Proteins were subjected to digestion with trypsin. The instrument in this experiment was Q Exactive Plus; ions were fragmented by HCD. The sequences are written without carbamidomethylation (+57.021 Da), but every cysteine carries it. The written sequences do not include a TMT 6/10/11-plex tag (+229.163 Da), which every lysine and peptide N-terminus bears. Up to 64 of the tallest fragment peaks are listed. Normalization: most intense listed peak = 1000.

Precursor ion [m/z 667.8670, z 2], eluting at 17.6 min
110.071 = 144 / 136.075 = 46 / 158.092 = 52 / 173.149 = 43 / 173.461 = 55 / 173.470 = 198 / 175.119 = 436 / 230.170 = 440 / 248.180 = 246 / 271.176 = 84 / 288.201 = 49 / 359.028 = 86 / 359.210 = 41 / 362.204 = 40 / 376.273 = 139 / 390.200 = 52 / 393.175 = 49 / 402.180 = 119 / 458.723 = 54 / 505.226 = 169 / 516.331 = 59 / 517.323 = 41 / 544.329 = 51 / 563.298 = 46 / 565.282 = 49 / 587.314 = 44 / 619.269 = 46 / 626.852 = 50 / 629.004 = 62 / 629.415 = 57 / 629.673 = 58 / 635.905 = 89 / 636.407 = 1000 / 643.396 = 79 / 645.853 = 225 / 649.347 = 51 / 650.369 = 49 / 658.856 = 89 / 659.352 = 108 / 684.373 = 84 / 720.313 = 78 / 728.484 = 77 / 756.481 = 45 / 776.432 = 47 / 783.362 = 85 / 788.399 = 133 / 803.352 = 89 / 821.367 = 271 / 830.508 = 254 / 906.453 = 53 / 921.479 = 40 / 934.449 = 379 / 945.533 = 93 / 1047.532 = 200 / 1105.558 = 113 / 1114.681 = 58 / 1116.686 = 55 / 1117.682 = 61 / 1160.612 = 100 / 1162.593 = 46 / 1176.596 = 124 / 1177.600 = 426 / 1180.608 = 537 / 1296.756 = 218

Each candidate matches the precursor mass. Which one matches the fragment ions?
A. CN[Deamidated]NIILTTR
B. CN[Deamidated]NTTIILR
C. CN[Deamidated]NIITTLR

B
Matched b and y ions: 7 for A, 12 for B and 9 for C.

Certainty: 0.99
Peaks accounted for: 175.119 -> y1, 288.201 -> y2, 830.508 -> y7, 945.533 -> y8, 390.200 -> b1, 505.226 -> b2, 619.269 -> b3, 720.313 -> b4, 821.367 -> b5, 934.449 -> b6, 1047.532 -> b7, 1160.612 -> b8, 158.092 -> y1-NH3, 271.176 -> y2-NH3, 803.352 -> b5-H2O, 362.204 -> a1, 906.453 -> a6, 658.856 -> precursor-H2O^2, 659.352 -> precursor-NH3^2, 230.170 -> tag ion